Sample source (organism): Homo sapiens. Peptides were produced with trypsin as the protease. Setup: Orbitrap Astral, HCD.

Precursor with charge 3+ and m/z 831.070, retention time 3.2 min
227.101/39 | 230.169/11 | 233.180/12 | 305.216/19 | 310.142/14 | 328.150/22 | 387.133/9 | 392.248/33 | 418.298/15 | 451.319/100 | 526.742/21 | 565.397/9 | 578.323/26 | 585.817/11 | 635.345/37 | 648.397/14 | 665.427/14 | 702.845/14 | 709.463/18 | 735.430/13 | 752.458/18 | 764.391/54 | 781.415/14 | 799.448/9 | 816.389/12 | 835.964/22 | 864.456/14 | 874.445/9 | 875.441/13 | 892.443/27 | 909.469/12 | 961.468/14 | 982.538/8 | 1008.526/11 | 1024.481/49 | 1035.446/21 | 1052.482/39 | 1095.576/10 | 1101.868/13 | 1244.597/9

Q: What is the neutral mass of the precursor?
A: The m/z less the proton mass (1.00728), all multiplied by 3, is 2490.188 Da.

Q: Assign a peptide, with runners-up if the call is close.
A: [TMTpro]-SWGEQC[Carbamidomethyl]PETSGTDSGR[Deamidated]K[TMTpro] (90%)

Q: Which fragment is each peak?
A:
internal-PE: 227.101
cleaved tag: 305.216
internal-PET-H2O: 310.142
internal-PET: 328.150
internal-C[Carbamidomethyl]PE: 387.133
b1: 392.248
y1: 451.319
b2: 578.323
b3: 635.345
y3-NH3: 648.397
y3: 665.427
y4-NH3: 735.430
y4: 752.458
b4: 764.391
a5: 864.456
b5-H2O: 874.445
b5: 892.443
y7-NH3: 1008.526
a6: 1024.481
b6-NH3: 1035.446
b6: 1052.482
y8-NH3: 1095.576

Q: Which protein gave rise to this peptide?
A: Inositol-trisphosphate 3-kinase B (ITPKB, P27987), residues 204 to 220.